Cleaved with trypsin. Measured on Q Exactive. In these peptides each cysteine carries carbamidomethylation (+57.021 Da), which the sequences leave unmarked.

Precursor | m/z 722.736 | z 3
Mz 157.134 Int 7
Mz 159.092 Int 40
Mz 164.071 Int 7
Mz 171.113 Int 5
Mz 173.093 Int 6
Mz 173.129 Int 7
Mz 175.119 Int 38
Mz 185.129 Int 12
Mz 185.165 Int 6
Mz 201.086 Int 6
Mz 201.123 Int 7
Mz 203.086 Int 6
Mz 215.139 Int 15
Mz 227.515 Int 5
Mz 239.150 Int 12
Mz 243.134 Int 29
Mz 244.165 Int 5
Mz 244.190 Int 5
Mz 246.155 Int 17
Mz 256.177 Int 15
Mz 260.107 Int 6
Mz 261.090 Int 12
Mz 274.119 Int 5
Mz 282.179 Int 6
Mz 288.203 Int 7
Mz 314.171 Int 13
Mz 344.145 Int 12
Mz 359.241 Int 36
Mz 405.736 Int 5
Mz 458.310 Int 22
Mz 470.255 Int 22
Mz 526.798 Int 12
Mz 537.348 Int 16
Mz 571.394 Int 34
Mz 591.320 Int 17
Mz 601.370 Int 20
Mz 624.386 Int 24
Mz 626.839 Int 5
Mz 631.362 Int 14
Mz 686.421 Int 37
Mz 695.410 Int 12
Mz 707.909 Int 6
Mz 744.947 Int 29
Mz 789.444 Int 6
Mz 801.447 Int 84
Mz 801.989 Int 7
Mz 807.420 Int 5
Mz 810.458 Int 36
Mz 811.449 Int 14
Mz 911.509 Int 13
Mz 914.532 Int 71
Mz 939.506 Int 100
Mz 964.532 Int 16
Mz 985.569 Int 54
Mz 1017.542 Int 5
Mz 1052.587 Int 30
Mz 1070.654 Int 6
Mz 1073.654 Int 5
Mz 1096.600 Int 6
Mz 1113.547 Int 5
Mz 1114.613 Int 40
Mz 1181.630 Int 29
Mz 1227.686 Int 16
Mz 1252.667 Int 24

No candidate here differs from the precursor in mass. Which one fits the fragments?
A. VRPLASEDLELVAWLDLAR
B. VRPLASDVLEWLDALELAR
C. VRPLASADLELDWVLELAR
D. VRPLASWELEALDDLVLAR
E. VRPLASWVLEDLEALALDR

D (VRPLASWELEALDDLVLAR).

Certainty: 0.99
Fragment assignments:
157.134  int(LA-CO)
159.092  immonium W
173.093  int(EA-CO)
175.119  y1
185.129  int(LA)
201.086  int(EA)
215.139  int(EL-CO)
239.150  b2-NH3
243.134  int(EL)
246.155  y2
256.177  b2
274.119  int(SW)
314.171  int(LEA)
344.145  int(LDD)
359.241  y3
405.736  b7²⁺
458.310  y4
470.255  b8²⁺
526.798  b9²⁺
537.348  b5
571.394  y5
591.320  b10²⁺
624.386  b6
626.839  b11²⁺
686.421  y6
801.447  y7
810.458  b7
911.509  a8
914.532  y8
939.506  b8
985.569  y9
1052.587  b9
1096.600  y10-H2O
1114.613  y10
1181.630  b10
1227.686  y11
1252.667  b11